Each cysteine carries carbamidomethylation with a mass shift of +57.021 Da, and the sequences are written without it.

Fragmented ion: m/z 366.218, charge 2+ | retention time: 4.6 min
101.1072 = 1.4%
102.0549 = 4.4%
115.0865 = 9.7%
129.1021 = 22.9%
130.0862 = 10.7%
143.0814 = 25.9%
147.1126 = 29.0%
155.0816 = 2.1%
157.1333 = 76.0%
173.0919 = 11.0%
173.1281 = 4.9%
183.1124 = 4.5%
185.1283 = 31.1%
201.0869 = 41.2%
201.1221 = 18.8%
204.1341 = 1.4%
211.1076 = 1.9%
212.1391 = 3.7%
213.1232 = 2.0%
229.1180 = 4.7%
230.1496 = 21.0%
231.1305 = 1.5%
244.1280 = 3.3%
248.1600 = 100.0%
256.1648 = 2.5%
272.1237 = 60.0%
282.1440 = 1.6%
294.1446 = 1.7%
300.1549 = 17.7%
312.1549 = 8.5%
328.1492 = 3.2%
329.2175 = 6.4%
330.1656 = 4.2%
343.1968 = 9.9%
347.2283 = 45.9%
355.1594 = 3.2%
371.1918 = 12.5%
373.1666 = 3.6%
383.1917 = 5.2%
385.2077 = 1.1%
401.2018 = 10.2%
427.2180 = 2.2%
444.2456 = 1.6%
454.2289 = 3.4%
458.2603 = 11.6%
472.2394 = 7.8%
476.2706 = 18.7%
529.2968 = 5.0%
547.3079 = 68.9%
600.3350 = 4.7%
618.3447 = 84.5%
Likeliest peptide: LAAEVTK (confidence 99%)
Modifications: none
Formula: C32H58N8O11
Explained intensity: 94%
Observed mass: 730.421 Da
Stretches of unproven order: none
Peaks accounted for: 101.1072 is immonium K, 102.0549 is immonium E, 115.0865 is int(AA-CO), 129.1021 is y1-H2O, 130.0862 is y1-NH3, 143.0814 is int(AA), 147.1126 is y1, 157.1333 is a2, 173.0919 is int(AE-CO), 173.1281 is int(VT-CO), 183.1124 is int(VT-H2O), 185.1283 is b2, 201.0869 is int(AE), 201.1221 is int(VT), 211.1076 is int(EV-H2O), 229.1180 is int(EV), 230.1496 is y2-H2O, 231.1305 is y2-NH3, 248.1600 is y2, 256.1648 is b3, 272.1237 is int(AAE), 282.1440 is int(AEV-H2O), 300.1549 is int(AEV), 312.1549 is int(EVT-H2O), 329.2175 is y3-H2O, 330.1656 is int(EVT), 347.2283 is y3, 371.1918 is int(AAEV), 385.2077 is b4, 401.2018 is int(AEVT), 458.2603 is y4-H2O, 476.2706 is y4, 529.2968 is y5-H2O, 547.3079 is y5, 600.3350 is y6-H2O, 618.3447 is y6

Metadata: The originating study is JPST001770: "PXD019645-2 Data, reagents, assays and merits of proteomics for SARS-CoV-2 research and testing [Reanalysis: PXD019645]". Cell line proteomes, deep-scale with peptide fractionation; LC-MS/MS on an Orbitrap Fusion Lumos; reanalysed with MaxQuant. Digestion of the proteins employed trypsin. Run on Orbitrap Fusion Lumos.